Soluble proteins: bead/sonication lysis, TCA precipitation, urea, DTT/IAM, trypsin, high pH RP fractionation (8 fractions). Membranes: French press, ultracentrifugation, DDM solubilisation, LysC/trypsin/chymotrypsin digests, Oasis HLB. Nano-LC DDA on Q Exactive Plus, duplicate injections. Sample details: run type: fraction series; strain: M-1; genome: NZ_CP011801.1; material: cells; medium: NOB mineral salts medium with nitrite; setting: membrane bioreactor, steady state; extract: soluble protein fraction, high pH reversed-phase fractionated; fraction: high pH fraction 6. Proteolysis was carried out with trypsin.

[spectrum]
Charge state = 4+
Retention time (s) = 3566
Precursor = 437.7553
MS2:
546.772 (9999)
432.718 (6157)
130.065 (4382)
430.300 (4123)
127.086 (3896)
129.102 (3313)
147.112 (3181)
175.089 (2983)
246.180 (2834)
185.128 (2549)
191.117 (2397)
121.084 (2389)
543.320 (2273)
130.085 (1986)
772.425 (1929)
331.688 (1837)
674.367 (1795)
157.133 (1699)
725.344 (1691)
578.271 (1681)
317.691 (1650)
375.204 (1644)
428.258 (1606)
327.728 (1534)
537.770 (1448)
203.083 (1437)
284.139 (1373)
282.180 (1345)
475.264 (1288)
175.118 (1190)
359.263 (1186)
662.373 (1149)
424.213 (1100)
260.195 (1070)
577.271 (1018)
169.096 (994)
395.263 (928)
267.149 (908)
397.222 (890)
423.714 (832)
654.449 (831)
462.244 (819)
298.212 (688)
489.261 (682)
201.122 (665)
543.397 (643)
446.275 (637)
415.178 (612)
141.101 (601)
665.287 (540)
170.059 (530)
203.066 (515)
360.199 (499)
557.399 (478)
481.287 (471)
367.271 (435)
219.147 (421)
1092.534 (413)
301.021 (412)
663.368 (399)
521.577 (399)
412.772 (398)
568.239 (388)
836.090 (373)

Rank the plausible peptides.
RAVTPHSDIDLIALVK
Confidence in the match: 0.99

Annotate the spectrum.
546.772 is b10++ | 432.718 is b8++ | 430.300 is y4 | 129.102 is y1-H2O | 147.112 is y1 | 246.180 is y2 | 185.128 is int. IA | 130.085 is y1-NH3 | 331.688 is b6++ | 157.133 is int. IA-CO | 375.204 is b7++ | 428.258 is b4 | 537.770 is b10-H2O++ | 359.263 is y3 | 662.373 is b6 | 423.714 is b8-H2O++ | 298.212 is int. LIA | 489.261 is b9++ | 201.122 is int. VT | 665.287 is int. PHSDID | 203.066 is int. SD | 1092.534 is b10

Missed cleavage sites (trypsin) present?
The peptide has 1, after R1.

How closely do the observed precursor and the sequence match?
Calc. m/z 437.7571, error -4.1 ppm.

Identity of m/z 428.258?
At m/z 428.258 the ion is b4, which denotes the first 4 residues (RAVT), charge 1+.

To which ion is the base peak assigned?
You are looking at b10++ at m/z 546.772, which corresponds to the first 10 residues (RAVTPHSDID), charge 2+.